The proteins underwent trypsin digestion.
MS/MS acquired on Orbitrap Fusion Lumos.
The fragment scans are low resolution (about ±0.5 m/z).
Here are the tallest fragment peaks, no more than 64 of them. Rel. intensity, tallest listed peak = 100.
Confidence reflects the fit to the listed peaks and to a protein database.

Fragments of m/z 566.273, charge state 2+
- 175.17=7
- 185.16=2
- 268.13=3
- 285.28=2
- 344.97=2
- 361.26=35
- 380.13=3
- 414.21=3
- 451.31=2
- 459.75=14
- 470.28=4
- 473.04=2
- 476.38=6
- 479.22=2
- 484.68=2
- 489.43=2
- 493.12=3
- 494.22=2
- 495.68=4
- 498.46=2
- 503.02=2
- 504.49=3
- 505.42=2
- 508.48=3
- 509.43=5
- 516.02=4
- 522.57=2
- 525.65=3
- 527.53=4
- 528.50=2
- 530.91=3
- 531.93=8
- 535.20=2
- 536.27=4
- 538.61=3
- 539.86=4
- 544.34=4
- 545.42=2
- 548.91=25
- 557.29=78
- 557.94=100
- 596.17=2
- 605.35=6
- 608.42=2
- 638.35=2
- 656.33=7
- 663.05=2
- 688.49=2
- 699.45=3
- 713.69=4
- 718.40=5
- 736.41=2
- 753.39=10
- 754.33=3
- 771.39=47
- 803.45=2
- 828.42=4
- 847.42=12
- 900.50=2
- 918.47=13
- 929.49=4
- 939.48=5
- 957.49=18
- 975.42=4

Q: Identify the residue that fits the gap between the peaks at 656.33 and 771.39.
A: Peak-to-peak difference 115.06; matches aspartate (D), residue mass 115.03.

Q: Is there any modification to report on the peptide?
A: Negative.

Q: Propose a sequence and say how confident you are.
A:
  QREIEDGER, probability 99%

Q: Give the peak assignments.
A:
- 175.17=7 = y(1)
- 185.16=2 = ?
- 268.13=3 = b(2)-NH3
- 285.28=2 = ?
- 344.97=2 = ?
- 361.26=35 = y(3)
- 380.13=3 = ?
- 414.21=3 = b(3)
- 451.31=2 = ?
- 459.75=14 = ?
- 470.28=4 = ?
- 473.04=2 = ?
- 476.38=6 = y(4)
- 479.22=2 = ?
- 484.68=2 = ?
- 489.43=2 = ?
- 493.12=3 = ?
- 494.22=2 = ?
- 495.68=4 = ?
- 498.46=2 = ?
- 503.02=2 = ?
- 504.49=3 = ?
- 505.42=2 = ?
- 508.48=3 = ?
- 509.43=5 = b(4)-H2O
- 516.02=4 = ?
- 522.57=2 = ?
- 525.65=3 = ?
- 527.53=4 = ?
- 528.50=2 = ?
- 530.91=3 = ?
- 531.93=8 = ?
- 535.20=2 = ?
- 536.27=4 = ?
- 538.61=3 = ?
- 539.86=4 = ?
- 544.34=4 = ?
- 545.42=2 = ?
- 548.91=25 = ?
- 557.29=78 = p-H2O^2
- 557.94=100 = ?
- 596.17=2 = ?
- 605.35=6 = y(5)
- 608.42=2 = ?
- 638.35=2 = b(5)-H2O
- 656.33=7 = b(5)
- 663.05=2 = ?
- 688.49=2 = ?
- 699.45=3 = ?
- 713.69=4 = ?
- 718.40=5 = y(6)
- 736.41=2 = ?
- 753.39=10 = b(6)-H2O
- 754.33=3 = ?
- 771.39=47 = b(6)
- 803.45=2 = ?
- 828.42=4 = b(7)
- 847.42=12 = y(7)
- 900.50=2 = ?
- 918.47=13 = ?
- 929.49=4 = a(8)
- 939.48=5 = b(8)-H2O
- 957.49=18 = b(8)
- 975.42=4 = ?